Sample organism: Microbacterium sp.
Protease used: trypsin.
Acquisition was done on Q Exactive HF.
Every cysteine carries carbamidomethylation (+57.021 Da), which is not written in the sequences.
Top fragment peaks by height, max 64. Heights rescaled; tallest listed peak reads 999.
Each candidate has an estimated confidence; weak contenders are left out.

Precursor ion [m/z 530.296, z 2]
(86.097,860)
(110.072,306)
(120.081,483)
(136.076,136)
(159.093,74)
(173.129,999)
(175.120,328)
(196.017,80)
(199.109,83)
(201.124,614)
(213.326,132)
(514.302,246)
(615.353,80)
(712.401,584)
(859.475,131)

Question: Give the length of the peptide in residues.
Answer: The peptide is 9 residues long.

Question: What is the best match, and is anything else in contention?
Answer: TVFPTPELR (prob. 0.99)

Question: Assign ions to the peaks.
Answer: 175.120 [y(1)], 514.302 [y(4)], 615.353 [y(5)], 712.401 [y(6)], 859.475 [y(7)], 201.124 [b(2)], 173.129 [a(2)], 199.109 [internal-PT], 86.097 [imm(L/I)], 120.081 [imm(F)]